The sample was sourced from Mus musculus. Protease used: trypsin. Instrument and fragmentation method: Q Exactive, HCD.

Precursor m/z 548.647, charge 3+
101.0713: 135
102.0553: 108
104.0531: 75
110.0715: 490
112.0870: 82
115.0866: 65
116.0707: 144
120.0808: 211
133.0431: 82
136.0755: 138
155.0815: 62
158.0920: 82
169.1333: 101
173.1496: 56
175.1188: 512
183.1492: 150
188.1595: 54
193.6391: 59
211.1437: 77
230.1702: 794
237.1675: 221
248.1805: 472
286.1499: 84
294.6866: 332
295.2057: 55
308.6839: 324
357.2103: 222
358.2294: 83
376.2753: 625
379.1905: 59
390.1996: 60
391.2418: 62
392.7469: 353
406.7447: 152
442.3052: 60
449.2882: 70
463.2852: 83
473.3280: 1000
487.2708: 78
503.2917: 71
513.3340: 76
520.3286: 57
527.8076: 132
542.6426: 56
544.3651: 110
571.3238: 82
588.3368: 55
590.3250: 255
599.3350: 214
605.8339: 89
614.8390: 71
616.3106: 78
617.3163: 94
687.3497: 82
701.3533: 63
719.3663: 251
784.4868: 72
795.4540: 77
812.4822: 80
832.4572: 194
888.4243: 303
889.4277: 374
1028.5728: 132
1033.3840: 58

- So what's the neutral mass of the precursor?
  Neutral mass = 3 × (m/z − 1.00728) = 1642.919 Da.

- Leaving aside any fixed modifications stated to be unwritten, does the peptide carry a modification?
  Yes, this peptide has a TMT 6/10/11-plex tag on the N-terminus.

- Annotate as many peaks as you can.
  175.1188 [y1 +R] | 503.2917 [y4 +SLQ] | 590.3250 [y5 +S] | 719.3663 [y6 +E] | 832.4572 [y7 +L] | 1028.5728 [y9 +PV] | 193.6391 [b1++ +[TMT6plex]-R] | 308.6839 [b3++ +TE] | 357.2103 [b4++ +P] | 812.4822 [b5 +V] | 406.7447 [b5++] | 463.2852 [b6++ +L] | 527.8076 [b7++ +E] | 571.3238 [b8++ +S] | 614.8390 [b9++ +S] | 158.0920 [y1-NH3] | 286.1499 [y2-NH3] | 701.3533 [y6-H2O] | 599.3350 [b3-NH3] | 795.4540 [b5-NH3] | 605.8339 [b9-H2O++] | 784.4868 [a5] | 542.6426 [p-H2O+++] | 101.0713 [Imm-Q] | 102.0553 [Imm-E] | 112.0870 [Imm-R-NH3] | 230.1702 [whole tag]

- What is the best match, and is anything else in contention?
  {"[TMT6plex]-RTEPVLESSLQR": "99%"}

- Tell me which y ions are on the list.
  y1, y4, y5, y6, y7 and y9.

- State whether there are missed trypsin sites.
  Number missed: 1, directly after R1.

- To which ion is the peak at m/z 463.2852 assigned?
  For m/z 463.2852, the assignment is b6++: the first 6 residues (RTEPVL), charge 2+.